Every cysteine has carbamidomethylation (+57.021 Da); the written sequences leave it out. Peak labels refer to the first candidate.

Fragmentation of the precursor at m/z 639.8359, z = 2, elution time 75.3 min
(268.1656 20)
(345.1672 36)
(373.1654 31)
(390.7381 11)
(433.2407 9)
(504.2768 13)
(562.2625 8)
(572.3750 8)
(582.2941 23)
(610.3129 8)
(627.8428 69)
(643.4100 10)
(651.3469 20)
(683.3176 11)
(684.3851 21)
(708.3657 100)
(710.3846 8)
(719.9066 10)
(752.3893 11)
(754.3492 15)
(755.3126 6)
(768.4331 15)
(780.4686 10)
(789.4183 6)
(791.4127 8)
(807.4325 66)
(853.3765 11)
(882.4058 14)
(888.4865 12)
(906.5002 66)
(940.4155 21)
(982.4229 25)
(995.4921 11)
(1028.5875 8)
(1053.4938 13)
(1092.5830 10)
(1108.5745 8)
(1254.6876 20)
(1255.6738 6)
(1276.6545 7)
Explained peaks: y4+ = 433.2407; y5+ +A = 504.2768; y6+ +F = 651.3469; y7+ +G = 708.3657; y8+ +V = 807.4325; y9+ +V = 906.5002; y10+ +W = 1092.5830; b2+ +WW = 373.1654; y8-H2O+ = 789.4183; y9-H2O+ = 888.4865; b5-H2O+ = 610.3129; a2+ = 345.1672
Interpretation: WWVVGFATNAK (0.99)
PTMs: none
Theoretical neutral mass: 1277.6557 Da
Mass error: +1.2 ppm
Share of listed intensity explained: 48%
Bonds covered: 7 of 10
Neutral mass: 1277.657 Da
Order not fixed by the main ion series: T8-K11

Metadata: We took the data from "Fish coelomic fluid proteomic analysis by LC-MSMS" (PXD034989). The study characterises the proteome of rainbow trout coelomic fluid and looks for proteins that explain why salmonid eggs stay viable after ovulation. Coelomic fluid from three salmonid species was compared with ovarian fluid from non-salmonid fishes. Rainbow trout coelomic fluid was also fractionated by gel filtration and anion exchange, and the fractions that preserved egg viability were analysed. Proteins were digested with trypsin. Acquired on timsTOF Pro.